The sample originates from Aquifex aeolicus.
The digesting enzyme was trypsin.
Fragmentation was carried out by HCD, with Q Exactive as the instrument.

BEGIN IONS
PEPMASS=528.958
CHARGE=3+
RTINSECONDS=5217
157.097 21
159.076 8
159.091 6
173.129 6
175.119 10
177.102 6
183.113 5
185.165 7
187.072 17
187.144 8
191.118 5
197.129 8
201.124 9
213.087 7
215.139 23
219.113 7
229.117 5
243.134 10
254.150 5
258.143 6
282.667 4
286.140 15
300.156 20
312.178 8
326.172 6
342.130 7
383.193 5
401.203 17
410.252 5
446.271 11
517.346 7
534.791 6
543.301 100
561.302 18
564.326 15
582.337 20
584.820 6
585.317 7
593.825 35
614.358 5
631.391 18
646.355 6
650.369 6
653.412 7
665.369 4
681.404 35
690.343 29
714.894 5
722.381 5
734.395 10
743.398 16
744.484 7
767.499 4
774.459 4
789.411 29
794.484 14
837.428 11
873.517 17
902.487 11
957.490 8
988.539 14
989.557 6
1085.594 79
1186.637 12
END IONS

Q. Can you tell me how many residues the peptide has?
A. 14 residues long.

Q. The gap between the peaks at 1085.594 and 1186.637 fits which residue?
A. For a gap of 101.043, the match is threonine (T), with residue mass 101.048.

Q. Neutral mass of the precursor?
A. 1583.852 Da, i.e. (m/z − 1.00728) × 3.

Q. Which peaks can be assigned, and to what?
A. 543.301 = y9^2+ | 1085.594 = y9 | 593.825 = y10^2+ | 215.139 = int. LT | 157.097 = b2 | 300.156 = int. GEL | 631.391 = y5 | 187.072 = int. GE | 401.203 = int. GELT | 873.517 = y7 | 743.398 = y13^2+ | 286.140 = b3 | 988.539 = y8 | 1186.637 = y10 | 734.395 = y13-18^2+ | 243.134 = int. EL | 197.129 = int. LT-18 | 187.144 = int. LT-28 | 159.076 = int. GE-28 | 342.130 = int. PDE | 517.346 = y4 | 585.317 = y10-17^2+ | 744.484 = y6 | 213.087 = int. PD | 650.369 = y11^2+ | 584.820 = y10-18^2+ | 258.143 = a3 | 534.791 = y9-17^2+ | 714.894 = y12^2+ | 614.358 = y5-17

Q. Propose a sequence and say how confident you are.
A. VGELTPDELNTLRK
Confidence: very high, 99%
Probable second peptide in the scan: RGPVATVIVEDGTLR (3+), giving 175.119 = y1 | 410.252 = b4 | 446.271 = y4 | 561.302 = y5 | 582.337 = b6 | 681.404 = b7 | 690.343 = y6 | 789.411 = y7 | 794.484 = b8